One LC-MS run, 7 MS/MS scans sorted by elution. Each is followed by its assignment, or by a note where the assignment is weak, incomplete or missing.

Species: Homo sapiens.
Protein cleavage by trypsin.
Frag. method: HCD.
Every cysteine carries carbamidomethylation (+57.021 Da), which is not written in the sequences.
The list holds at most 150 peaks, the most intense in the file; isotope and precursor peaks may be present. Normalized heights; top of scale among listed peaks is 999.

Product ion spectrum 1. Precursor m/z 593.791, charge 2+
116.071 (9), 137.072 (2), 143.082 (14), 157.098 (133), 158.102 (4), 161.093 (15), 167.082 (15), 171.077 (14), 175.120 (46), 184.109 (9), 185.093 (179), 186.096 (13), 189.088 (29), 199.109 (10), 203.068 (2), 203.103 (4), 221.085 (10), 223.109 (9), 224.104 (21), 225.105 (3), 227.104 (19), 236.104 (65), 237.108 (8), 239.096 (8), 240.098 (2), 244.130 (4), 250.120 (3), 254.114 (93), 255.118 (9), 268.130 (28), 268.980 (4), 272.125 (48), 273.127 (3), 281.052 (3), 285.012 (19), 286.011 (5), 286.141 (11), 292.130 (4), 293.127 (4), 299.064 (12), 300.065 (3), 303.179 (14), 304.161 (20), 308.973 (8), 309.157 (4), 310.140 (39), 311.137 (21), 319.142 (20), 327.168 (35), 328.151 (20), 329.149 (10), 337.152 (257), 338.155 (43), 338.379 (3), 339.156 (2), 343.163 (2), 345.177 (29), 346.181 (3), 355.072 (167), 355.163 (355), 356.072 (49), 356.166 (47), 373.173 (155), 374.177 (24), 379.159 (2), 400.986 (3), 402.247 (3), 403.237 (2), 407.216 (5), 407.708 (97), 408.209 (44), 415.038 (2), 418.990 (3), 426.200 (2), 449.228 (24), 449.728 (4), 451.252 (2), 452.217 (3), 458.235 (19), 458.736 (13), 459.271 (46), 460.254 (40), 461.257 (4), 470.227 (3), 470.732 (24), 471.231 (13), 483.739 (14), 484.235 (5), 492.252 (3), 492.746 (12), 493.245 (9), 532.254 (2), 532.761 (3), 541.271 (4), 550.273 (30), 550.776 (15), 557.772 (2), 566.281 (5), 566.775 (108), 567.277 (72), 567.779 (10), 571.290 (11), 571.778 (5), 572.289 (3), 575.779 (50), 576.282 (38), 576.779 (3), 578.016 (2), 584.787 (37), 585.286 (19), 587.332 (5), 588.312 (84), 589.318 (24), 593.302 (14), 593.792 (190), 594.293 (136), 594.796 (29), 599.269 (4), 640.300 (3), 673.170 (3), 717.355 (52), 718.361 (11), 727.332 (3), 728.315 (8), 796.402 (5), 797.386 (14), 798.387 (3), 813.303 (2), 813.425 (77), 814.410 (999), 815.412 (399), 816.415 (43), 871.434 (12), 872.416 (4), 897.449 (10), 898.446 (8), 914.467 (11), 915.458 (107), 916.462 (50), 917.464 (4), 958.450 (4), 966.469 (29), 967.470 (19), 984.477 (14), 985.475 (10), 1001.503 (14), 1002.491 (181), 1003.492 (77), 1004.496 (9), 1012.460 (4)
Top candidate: SPSTPEQ(+0.98)GVQR
Est. probability: 0.50
Could also be: SPSTPEQGVQ(+0.98)R, probability 0.45
Protein: Protein Aster-B (GRAMD1B, Q3KR37)
What each peak is (best match): 157.098 a2; 158.102 a2 iso1; 161.093 int ST-CO; 167.082 b2-H2O; 171.077 int ST-H2O; 175.120 y1; 185.093 b2; 186.096 b2 iso1; 189.088 int ST; 199.109 int TP; 227.104 int PE; 244.130 a3; 254.114 b3-H2O; 255.118 b3-H2O iso1; 268.130 int PST-H2O; 272.125 b3; 273.127 b3 iso1; 286.141 int PST; 303.179 y2; 310.140 int TPE-H2O; 328.151 int TPE; 345.177 a4; 346.181 a4 iso1; 355.163 b4-H2O; 356.166 b4-H2O iso1; 373.173 b4; 374.177 b4 iso1; 402.247 y3; 407.708 y7^2+; 408.209 y7^2+ iso1; 449.228 y8-H2O^2+; 449.728 y8-H2O^2+ iso1; 452.217 b5-H2O; 458.235 y8^2+; 458.736 y8^2+ iso1; 459.271 y4; 470.227 b5; 492.746 y9-H2O^2+; 493.245 y9-H2O^2+ iso1; 541.271 y10-H2O^2+; 550.273 y10^2+; 550.776 y10^2+ iso1; 571.290 y5-NH3; 572.289 y5-NH3 iso1; 584.787 precursor-H2O^2+; 585.286 precursor-H2O^2+ iso1; 588.312 y5; 589.318 y5 iso1; 593.792 precursor^2+; 594.293 precursor^2+ iso1; 594.796 precursor^2+ iso2; 599.269 b6; 640.300 int PEQ(+0.98)GVQ; 717.355 y6; 718.361 y6 iso1; 728.315 b7; 796.402 y7-H2O; 797.386 y7-NH3; 798.387 y7-NH3 iso1; 814.410 y7; 815.412 y7 iso1; 816.415 y7 iso2; 897.449 y8-H2O; 898.446 y8-H2O iso1; 915.458 y8; 916.462 y8 iso1; 917.464 y8 iso2; 984.477 y9-H2O; 985.475 y9-H2O iso1; 1002.491 y9; 1003.492 y9 iso1; 1004.496 y9 iso2; 1012.460 b10

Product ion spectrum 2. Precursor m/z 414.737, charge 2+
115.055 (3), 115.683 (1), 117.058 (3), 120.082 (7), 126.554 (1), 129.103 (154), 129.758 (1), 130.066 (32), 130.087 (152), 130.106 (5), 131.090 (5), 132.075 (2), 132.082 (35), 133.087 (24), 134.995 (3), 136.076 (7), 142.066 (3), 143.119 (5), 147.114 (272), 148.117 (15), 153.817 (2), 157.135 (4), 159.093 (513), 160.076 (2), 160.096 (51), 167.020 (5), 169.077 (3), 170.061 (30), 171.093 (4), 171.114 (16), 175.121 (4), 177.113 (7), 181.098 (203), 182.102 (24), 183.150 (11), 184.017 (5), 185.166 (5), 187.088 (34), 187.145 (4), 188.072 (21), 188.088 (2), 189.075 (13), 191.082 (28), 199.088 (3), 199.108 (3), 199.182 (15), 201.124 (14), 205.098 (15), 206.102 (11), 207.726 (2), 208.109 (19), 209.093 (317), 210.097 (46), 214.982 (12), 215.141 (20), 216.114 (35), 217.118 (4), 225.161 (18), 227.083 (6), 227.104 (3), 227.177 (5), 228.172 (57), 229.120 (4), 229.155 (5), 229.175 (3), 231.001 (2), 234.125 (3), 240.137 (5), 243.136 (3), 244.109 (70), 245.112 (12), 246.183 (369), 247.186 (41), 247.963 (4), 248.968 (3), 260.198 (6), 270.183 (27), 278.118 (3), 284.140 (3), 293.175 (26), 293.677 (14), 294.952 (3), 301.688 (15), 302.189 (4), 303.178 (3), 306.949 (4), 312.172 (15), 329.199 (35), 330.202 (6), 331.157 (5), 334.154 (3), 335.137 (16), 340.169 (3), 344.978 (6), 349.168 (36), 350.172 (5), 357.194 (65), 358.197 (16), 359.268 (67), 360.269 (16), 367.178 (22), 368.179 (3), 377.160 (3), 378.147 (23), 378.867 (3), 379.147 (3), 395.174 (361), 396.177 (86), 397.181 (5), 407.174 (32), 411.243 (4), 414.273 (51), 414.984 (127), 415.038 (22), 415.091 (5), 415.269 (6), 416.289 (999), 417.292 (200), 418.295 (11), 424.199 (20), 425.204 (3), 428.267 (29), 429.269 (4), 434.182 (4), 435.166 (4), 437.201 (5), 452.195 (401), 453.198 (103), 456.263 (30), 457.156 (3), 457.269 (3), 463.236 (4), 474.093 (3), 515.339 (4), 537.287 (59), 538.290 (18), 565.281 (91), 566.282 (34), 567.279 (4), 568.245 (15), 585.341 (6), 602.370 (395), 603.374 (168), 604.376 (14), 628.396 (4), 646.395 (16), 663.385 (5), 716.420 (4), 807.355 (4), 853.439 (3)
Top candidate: Q(+0.98)PWGLVK
Est. probability: 0.98
Molecular formula: C40H61N9O10
Explained intensity: 61%
Stretches of unproven order: Q1-P2, W3-G4
What each peak is: 129.103 y1-H2O; 130.087 y1-NH3; 131.090 y1-NH3 iso1; 143.119 int GL-CO; 147.114 y1; 148.117 y1 iso1; 159.093 W immonium; 160.096 W immonium iso1; 171.114 int GL; 199.108 a2; 209.093 b2-H2O; 210.097 b2-H2O iso1; 216.114 int WG-CO; 217.118 int WG-CO iso1; 227.104 b2; 228.172 y2-H2O; 229.155 y2-NH3; 229.175 y2-H2O iso1; 244.109 int WG; 245.112 int WG iso1; 246.183 y2; 247.186 y2 iso1; 270.183 int GLV; 284.140 int PW; 293.175 y5-NH3^2+; 293.677 y5-NH3^2+ iso1; 301.688 y5^2+; 302.189 y5^2+ iso1; 357.194 int WGL; 358.197 int WGL iso1; 359.268 y3; 360.269 y3 iso1; 395.174 b3-H2O; 396.177 b3-H2O iso1; 397.181 b3-H2O iso2; 452.195 b4-H2O; 453.198 b4-H2O iso1; 456.263 int WGLV; 457.269 int WGLV iso1; 565.281 b5-H2O; 566.282 b5-H2O iso1; 585.341 y5-NH3; 602.370 y5; 603.374 y5 iso1; 604.376 y5 iso2

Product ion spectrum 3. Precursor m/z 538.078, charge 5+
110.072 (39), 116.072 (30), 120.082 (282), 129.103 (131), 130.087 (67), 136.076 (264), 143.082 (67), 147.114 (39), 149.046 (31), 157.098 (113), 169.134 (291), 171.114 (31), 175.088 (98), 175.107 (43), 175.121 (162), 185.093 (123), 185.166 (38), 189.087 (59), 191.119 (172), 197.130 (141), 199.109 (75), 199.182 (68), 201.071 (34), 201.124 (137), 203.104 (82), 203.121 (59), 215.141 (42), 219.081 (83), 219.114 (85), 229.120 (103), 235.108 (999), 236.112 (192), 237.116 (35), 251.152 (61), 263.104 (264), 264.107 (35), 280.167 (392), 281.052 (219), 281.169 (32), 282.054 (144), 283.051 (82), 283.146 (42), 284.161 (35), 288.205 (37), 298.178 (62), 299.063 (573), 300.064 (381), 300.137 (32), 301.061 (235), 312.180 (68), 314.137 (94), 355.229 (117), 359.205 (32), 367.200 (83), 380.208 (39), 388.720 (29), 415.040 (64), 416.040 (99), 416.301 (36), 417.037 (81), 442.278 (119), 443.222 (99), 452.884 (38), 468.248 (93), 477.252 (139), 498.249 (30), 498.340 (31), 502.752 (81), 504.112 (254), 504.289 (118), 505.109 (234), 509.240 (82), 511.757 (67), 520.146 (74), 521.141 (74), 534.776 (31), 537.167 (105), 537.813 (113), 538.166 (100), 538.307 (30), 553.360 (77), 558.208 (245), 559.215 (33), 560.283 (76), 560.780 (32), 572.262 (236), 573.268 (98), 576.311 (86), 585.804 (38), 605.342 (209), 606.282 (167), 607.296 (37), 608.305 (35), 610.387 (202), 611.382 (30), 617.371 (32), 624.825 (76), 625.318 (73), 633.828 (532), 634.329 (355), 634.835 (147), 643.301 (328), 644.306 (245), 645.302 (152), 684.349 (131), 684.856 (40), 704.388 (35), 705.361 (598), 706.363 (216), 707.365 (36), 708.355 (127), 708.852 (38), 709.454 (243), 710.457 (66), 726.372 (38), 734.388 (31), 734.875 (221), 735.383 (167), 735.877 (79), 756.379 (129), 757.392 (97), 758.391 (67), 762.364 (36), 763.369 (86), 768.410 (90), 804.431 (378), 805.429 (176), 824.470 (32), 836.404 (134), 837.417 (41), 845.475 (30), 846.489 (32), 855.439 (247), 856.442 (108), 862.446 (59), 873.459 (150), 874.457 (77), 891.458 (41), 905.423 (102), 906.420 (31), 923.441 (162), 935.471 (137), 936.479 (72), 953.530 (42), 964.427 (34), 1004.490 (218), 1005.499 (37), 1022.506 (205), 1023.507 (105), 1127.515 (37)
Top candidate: VPHLEEVMSPVTTPTDEDVGHRIK
Est. probability: 0.99
Molecular formula: C116H188N32O39S
Explained intensity: 38%
Protein: Protein Aster-B (GRAMD1B, Q3KR37)
Stretches of unproven order: V1-P2, H3-E5, P14-T15, R22-I23
What each peak is: 110.072 H immonium; 129.103 y1-H2O; 130.087 y1-NH3; 147.114 y1; 169.134 a2; 197.130 b2; 280.167 int PVT-H2O; 281.169 int PVT-H2O iso1; 284.161 int SPV; 298.178 int PVT; 314.137 int PTD; 355.229 y6^2+; 416.301 y3; 477.252 int PHLE; 502.752 b9-H2O^2+; 509.240 int HLEE; 511.757 b9^2+; 534.776 y9^2+; 553.360 y4; 558.208 int PTDED; 559.215 int PTDED iso1; 560.283 b10^2+; 560.780 b10^2+ iso1; 576.311 b5; 610.387 y5; 624.825 y11-H2O^2+; 625.318 y11-NH3^2+; 633.828 y11^2+; 634.329 y11^2+ iso1; 634.835 y11^2+ iso2; 684.349 y12^2+; 684.856 y12^2+ iso1; 705.361 b6; 706.363 b6 iso1; 707.365 b6 iso2; 709.454 y6; 710.457 y6 iso1; 726.372 y13-NH3^2+; 734.875 y13^2+; 735.383 y13^2+ iso1; 804.431 b7; 805.429 b7 iso1; 824.470 y7; 935.471 b8; 936.479 b8 iso1; 953.530 y8; 1004.490 b9-H2O; 1005.499 b9-H2O iso1; 1022.506 b9; 1023.507 b9 iso1

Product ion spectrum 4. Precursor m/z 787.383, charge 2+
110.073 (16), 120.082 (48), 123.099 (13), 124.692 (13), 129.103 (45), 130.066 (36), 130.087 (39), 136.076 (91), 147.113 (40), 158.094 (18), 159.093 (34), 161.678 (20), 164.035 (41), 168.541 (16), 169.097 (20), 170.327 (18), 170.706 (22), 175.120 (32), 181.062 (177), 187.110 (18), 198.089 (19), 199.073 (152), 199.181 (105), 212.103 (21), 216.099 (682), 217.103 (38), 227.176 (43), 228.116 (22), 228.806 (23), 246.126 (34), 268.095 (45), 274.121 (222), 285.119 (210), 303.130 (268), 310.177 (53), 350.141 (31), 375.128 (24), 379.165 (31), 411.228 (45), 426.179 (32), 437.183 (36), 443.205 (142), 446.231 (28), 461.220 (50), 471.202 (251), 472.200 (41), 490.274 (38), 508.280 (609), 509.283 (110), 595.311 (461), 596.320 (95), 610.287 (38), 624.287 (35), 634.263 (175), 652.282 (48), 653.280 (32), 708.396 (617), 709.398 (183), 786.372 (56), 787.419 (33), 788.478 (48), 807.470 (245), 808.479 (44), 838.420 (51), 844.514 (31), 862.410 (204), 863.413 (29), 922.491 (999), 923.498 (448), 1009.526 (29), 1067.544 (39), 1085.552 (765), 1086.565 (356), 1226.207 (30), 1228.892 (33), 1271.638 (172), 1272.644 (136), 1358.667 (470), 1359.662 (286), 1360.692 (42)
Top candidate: SQSWYN(+0.98)VLSPTYK
Est. probability: 0.99
Molecular formula: C73H104N16O23
Explained intensity: 81%
Protein: Protein Aster-B (GRAMD1B, Q3KR37)
Stretches of unproven order: S1-Q2
What each peak is: 129.103 y1-H2O; 130.087 y1-NH3; 136.076 Y immonium; 147.113 y1; 159.093 W immonium; 198.089 b2-H2O; 199.073 b2-NH3; 216.099 b2; 217.103 b2 iso1; 246.126 int SW-CO; 274.121 int SW; 285.119 b3-H2O; 303.130 b3; 310.177 y2; 411.228 y3; 437.183 int SWY; 471.202 b4-H2O; 508.280 y4; 509.283 y4 iso1; 595.311 y5; 634.263 b5-H2O; 652.282 b5; 653.280 b5 iso1; 708.396 y6; 709.398 y6 iso1; 807.470 y7; 808.479 y7 iso1; 922.491 y8; 923.498 y8 iso1; 1067.544 y9-H2O; 1085.552 y9; 1086.565 y9 iso1; 1271.638 y10; 1272.644 y10 iso1; 1358.667 y11; 1359.662 y11 iso1

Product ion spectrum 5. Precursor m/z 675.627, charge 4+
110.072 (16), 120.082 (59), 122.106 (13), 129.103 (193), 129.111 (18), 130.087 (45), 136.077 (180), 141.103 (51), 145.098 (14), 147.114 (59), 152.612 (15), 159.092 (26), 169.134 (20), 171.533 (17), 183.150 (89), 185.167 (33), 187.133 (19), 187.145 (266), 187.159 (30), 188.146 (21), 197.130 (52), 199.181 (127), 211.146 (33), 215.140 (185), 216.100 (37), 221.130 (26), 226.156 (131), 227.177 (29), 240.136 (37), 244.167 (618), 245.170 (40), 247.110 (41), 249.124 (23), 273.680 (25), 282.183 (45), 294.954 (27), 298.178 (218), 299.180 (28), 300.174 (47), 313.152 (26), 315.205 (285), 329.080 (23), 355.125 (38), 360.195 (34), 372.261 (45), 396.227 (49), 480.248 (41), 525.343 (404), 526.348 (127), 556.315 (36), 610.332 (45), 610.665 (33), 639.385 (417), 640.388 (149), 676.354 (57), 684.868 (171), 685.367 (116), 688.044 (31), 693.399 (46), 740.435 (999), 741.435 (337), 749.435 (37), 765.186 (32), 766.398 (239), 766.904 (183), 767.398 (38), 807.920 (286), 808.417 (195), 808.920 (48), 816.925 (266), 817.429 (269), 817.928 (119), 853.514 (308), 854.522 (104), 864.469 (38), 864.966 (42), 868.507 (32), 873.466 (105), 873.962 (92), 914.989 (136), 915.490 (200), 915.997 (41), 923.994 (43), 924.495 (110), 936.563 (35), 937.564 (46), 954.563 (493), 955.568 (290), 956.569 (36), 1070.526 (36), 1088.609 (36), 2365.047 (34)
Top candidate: KEENGNQSRVILYTITLTNPLAPK
Est. probability: 0.90
Molecular formula: C119H199N33O38
Explained intensity: 87%
Protein: Protein Aster-B (GRAMD1B, Q3KR37)
Stretches of unproven order: K1-L12, P20-L21
What each peak is: 129.103 y1-H2O; 130.087 y1-NH3; 136.077 Y immonium; 147.114 y1; 183.150 int PL-CO; 187.145 int TI-CO; 188.146 int TI-CO iso1; 197.130 int TI-H2O; 199.181 int IL-CO; 211.146 int PL; 215.140 int TI; 216.100 int QS; 226.156 y2-H2O; 227.177 int IL; 240.136 b2-H2O; 244.167 y2; 245.170 y2 iso1; 282.183 int PLA; 298.178 y3-NH3; 299.180 y3-NH3 iso1; 313.152 int TNP; 315.205 y3; 396.227 int NPLA; 525.343 y5; 526.348 y5 iso1; 639.385 y6; 640.388 y6 iso1; 684.868 b12^2+; 685.367 b12^2+ iso1; 740.435 y7; 741.435 y7 iso1; 766.398 b13^2+; 766.904 b13^2+ iso1; 807.920 b14-H2O^2+; 808.417 b14-H2O^2+ iso1; 808.920 b14-H2O^2+ iso2; 816.925 b14^2+; 817.429 b14^2+ iso1; 817.928 b14^2+ iso2; 853.514 y8; 854.522 y8 iso1; 864.469 b15-H2O^2+; 864.966 b15-H2O^2+ iso1; 873.466 b15^2+; 873.962 b15^2+ iso1; 914.989 b16-H2O^2+; 915.490 b16-H2O^2+ iso1; 915.997 b16-H2O^2+ iso2; 923.994 b16^2+; 936.563 y9-H2O; 954.563 y9; 955.568 y9 iso1; 956.569 y9 iso2

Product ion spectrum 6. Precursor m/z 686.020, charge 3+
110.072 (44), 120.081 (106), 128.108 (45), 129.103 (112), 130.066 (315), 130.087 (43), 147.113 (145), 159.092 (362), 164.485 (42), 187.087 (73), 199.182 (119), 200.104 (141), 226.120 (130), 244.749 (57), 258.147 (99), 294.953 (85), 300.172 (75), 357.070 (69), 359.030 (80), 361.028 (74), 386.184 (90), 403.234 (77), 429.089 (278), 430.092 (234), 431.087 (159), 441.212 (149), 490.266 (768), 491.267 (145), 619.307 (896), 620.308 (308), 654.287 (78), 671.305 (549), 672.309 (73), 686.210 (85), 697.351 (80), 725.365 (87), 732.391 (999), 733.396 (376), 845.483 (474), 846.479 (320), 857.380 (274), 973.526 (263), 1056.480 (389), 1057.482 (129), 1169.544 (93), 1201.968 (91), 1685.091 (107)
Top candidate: (+42.01)-LPQSQTEWAQLLESQQK
Est. probability: 0.99
Molecular formula: C90H142N24O31
Explained intensity: 68%
Protein: Protein Aster-B (GRAMD1B, Q3KR37)
Stretches of unproven order: L1-T6, E7-A9
What each peak is: 128.108 a1; 129.103 y1-H2O; 130.087 y1-NH3; 147.113 y1; 159.092 W immonium; 200.104 int AQ; 226.120 int PQ; 258.147 y2-NH3; 386.184 int WAQ; 403.234 y3; 441.212 int PQSQ; 490.266 y4; 491.267 y4 iso1; 619.307 y5; 620.308 y5 iso1; 671.305 int PQSQTE; 672.309 int PQSQTE iso1; 697.351 b6; 732.391 y6; 733.396 y6 iso1; 845.483 y7; 846.479 y7 iso1; 973.526 y8

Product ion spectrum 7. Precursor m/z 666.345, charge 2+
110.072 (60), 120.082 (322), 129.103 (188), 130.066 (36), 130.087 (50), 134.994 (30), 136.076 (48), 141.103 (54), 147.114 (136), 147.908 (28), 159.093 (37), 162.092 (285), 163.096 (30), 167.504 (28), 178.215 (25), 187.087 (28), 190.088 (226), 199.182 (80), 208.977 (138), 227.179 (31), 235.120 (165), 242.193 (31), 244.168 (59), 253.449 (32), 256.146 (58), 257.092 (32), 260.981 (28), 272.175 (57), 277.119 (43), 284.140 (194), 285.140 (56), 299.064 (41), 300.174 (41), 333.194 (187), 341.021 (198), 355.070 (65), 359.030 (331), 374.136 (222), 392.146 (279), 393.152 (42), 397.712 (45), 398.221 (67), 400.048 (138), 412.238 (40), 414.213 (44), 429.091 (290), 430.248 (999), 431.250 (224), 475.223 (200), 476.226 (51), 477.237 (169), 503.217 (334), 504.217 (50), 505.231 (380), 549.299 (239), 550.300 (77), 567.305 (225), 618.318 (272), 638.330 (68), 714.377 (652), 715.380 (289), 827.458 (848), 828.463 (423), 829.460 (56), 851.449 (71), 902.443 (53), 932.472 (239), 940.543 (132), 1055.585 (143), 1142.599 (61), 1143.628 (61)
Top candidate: (+42.01)-FSDIIFHPWK
Est. probability: 0.99
Molecular formula: C67H90N14O15
Explained intensity: 72%
Protein: Protein Aster-B (GRAMD1B, Q3KR37)
Stretches of unproven order: none
What each peak is: 110.072 H immonium; 120.082 F immonium; 129.103 y1-H2O; 130.087 y1-NH3; 147.114 y1; 159.093 W immonium; 162.092 a1; 163.096 a1 iso1; 190.088 b1; 235.120 int HP; 256.146 int PW-CO; 277.119 b2; 284.140 int PW; 333.194 y2; 374.136 b3-H2O; 392.146 b3; 393.152 b3 iso1; 398.221 int IFH; 412.238 y3-H2O; 430.248 y3; 431.250 y3 iso1; 477.237 a4; 505.231 b4; 549.299 y4-H2O; 550.300 y4-H2O iso1; 567.305 y4; 618.318 b5; 714.377 y5; 715.380 y5 iso1; 827.458 y6; 828.463 y6 iso1; 829.460 y6 iso2; 902.443 b7; 940.543 y7; 1055.585 y8; 1142.599 y9